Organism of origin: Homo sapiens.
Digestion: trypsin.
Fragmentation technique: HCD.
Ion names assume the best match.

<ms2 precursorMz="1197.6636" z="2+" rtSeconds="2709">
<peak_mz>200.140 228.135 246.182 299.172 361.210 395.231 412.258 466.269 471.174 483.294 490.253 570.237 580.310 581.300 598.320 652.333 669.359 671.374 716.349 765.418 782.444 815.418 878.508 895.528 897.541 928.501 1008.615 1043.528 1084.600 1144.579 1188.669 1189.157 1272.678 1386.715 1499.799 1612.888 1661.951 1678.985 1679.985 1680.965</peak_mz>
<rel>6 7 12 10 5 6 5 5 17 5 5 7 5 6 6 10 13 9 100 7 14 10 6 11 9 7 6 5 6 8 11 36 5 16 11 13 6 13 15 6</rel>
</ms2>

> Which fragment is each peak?
200.140 (a2) | 228.135 (b2) | 246.182 (y2) | 299.172 (b3) | 361.210 (y3) | 395.231 (b4-NH3) | 412.258 (b4) | 466.269 (b5-NH3) | 471.174 (internal-PEED) | 483.294 (b5) | 490.253 (y4) | 580.310 (b6-H2O) | 581.300 (b6-NH3) | 598.320 (b6) | 652.333 (b7-NH3) | 669.359 (b7) | 716.349 (y6) | 765.418 (b8-NH3) | 782.444 (b8) | 815.418 (y7) | 878.508 (b9-NH3) | 895.528 (b9) | 928.501 (y8) | 1008.615 (b10) | 1043.528 (y9) | 1144.579 (y10) | 1188.669 (precursor-H2O++) | 1189.157 (precursor-NH3++) | 1272.678 (y11) | 1386.715 (y12) | 1499.799 (y13) | 1612.888 (y14) | 1661.951 (b16-NH3) | 1678.985 (b16) | 1679.985 (b16 M+1)

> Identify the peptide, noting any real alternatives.
QVALADAILINKTDLVPEEDVK
Assignment confidence: 99%

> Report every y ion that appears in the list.
y2, y3, y4, y6, y7, y8, y9, y10, y11, y12, y13 and y14.